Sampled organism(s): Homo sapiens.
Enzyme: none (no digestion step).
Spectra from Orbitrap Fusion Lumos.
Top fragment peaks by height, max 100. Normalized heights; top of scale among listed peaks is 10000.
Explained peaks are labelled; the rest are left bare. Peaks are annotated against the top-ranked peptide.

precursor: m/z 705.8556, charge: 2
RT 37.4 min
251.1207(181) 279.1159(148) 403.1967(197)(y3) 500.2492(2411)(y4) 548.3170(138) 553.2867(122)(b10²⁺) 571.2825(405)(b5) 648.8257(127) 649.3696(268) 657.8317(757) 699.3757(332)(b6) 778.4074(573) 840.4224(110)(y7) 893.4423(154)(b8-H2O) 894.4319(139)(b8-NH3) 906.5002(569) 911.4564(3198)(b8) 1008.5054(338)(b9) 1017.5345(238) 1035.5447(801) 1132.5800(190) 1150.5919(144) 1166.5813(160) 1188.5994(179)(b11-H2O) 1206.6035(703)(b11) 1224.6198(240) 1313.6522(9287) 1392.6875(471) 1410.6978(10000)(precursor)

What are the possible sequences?
#1 REGIDKPDPPTW (secure)

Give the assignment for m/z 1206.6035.
m/z 1206.6035 corresponds to b11, i.e. the first 11 residues (REGIDKPDPPT), charge 1+.

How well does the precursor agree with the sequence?
Error +1.9 ppm vs. calculated m/z 705.8542.

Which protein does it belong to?
Interferon regulatory factor 4 (IRF4, Q15306), residues 82 to 93.